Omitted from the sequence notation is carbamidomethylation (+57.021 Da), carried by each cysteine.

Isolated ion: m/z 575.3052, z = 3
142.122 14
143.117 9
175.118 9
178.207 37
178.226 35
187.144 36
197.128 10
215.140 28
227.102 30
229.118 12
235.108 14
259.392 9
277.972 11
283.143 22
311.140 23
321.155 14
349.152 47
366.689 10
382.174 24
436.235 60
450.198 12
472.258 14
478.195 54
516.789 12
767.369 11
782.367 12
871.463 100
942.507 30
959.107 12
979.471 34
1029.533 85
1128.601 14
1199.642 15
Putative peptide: LTFYAVSAPEK[GG]LDR 0.99
Modifications: a diglycine remnant of ubiquitin on K11; Error: -0.2 ppm; Matched intensity: 60%; Cleavages seen: 7 of 13; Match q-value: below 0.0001; Source protein: Protein EFR3 homolog A (EFR3A, Q14156); Location: 40-53
Explained peaks:
142.122 14 ?
143.117 9 ?
175.118 9 y1
178.207 37 ?
178.226 35 ?
187.144 36 a2
197.128 10 b2-H2O
215.140 28 b2
227.102 30 internal-PE
229.118 12 internal-LD
235.108 14 internal-YA
259.392 9 ?
277.972 11 ?
283.143 22 internal-FY-CO
311.140 23 internal-FY
321.155 14 ?
349.152 47 ?
366.689 10 ?
382.174 24 internal-FYA
436.235 60 y6(2+)
450.198 12 ?
472.258 14 ?
478.195 54 ?
516.789 12 ?
767.369 11 ?
782.367 12 ?
871.463 100 y6
942.507 30 y7
959.107 12 ?
979.471 34 ?
1029.533 85 y8
1128.601 14 y9
1199.642 15 y10

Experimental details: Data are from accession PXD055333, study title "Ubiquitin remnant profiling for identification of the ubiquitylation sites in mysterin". Organism: Homo sapiens. The sample: strain: HEK293T; material: cells; genotype: mysterin wild type overexpression; extract: K-ε-GG ubiquitin remnant peptide enrichment. Enzyme used for proteolysis: trypsin. The mass spectrometer used was Orbitrap Fusion Lumos, with HCD as the fragmentation method.